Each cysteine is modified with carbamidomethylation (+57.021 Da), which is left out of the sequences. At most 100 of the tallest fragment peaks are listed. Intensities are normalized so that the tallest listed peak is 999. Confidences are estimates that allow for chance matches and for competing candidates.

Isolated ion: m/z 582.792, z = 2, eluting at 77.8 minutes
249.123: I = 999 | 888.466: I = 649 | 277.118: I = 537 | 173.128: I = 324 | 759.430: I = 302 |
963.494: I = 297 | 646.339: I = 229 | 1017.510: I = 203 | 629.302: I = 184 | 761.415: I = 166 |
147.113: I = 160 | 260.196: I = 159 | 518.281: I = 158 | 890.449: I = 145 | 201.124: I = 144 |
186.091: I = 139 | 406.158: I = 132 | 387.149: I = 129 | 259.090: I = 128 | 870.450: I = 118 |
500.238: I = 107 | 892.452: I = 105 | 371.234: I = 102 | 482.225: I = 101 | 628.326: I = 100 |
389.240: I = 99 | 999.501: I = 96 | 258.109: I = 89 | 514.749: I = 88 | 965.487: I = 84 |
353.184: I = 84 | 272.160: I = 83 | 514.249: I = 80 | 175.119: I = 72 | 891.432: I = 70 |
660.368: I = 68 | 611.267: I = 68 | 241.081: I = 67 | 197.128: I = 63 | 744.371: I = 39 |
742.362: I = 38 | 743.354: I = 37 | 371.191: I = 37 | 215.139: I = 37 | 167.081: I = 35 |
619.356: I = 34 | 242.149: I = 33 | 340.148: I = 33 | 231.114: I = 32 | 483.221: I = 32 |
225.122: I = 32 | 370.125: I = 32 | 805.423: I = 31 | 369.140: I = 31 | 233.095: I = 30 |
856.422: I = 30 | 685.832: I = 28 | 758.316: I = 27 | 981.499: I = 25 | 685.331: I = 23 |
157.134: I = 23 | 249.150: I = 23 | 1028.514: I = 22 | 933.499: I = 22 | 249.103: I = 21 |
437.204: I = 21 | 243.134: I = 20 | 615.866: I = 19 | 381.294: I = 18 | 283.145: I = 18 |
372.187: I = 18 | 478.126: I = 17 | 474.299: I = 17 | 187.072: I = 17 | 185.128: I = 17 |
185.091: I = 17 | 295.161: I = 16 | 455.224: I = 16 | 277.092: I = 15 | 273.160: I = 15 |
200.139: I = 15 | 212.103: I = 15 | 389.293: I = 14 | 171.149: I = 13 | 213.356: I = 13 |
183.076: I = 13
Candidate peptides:
* FEEIQEEIK, 0.99
Molecular formula: C52H81N11O19
Matched intensity: 59%
Protein: Chaperone protein DnaK (dnaK, Q6MNF8)
Location: 77-85
Protein's organism: Bdellovibrio bacteriovorus
Measured neutral mass: 1163.569 Da
Fragment annotation:
- y1, 147.11
- internal EI-28, 215.14
- internal EI-18, 225.12
- internal EE-18, 241.08
- internal IQ, 242.15
- internal EI, 243.13
- a2, 249.12
- internal QE, 258.11
- internal EE, 259.09
- y2, 260.20
- b2, 277.12
- internal EIQ-18, 353.18
- internal QEE-18, 369.14
- internal EIQ, 371.19
- internal QEE, 387.15
- y3, 389.24
- b3, 406.16
- internal EEIQ, 500.24
- y4, 518.28
- y5-18, 628.33
- y5, 646.34
- y6, 759.43
- y7-18, 870.45
- y7, 888.47
- y8-18, 999.50
- y8, 1017.51

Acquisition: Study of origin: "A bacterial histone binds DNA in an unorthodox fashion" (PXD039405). Experimental condition: organism: Bdellovibrio bacteriovorus; material: cells; extract: whole cell extract; method: Q Exactive, HCD, 120 min gradient. Protease: trypsin. The fragmentation method was HCD.